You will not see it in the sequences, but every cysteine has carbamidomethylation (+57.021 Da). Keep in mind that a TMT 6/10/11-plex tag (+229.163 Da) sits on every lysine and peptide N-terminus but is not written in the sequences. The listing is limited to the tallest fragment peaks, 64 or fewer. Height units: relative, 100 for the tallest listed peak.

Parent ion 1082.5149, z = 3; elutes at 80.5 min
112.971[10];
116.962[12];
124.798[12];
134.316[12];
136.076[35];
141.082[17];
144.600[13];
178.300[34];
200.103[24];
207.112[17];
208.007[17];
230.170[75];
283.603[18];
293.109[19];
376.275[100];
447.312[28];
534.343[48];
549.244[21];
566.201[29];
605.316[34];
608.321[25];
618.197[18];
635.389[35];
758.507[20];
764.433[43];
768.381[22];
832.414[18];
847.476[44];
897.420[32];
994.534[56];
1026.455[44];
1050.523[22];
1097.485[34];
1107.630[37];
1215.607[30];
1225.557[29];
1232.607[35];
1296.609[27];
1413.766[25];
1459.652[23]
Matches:
1. M(+15.99)VEYEEAQAYADDNSLLFM(+15.99)ETSAK (0.99)
Formula: C135[13C]8H219N29[15N]2O50S2
Calculated monoisotopic mass: 3244.5198 Da
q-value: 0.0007
Residues whose order the peaks leave open: M1-E3, A7-Q8, A9-Y10, A11-M19
Matched peaks: y1 (376.275), y2 (447.312), y3 (534.343), y4 (635.389), y5 (764.433), b3 (605.316), b4 (768.381), b5 (897.420), b6 (1026.455), b8 (1225.557), b10 (1459.652), y6-CH4SO (847.476), y7-CH4SO (994.534), int(AQ) (200.103), imm Y (136.076), whole tag (230.170)

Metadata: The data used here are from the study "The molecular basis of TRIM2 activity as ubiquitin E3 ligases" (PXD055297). The study covers Homo sapiens and Mus musculus. Experimental condition: method: TMT isobaric labelling, high pH reversed-phase fractionation, nanoLC-MS/MS DDA; fraction: fraction 10. Proteolysis: trypsin. Fragmentation was carried out by HCD.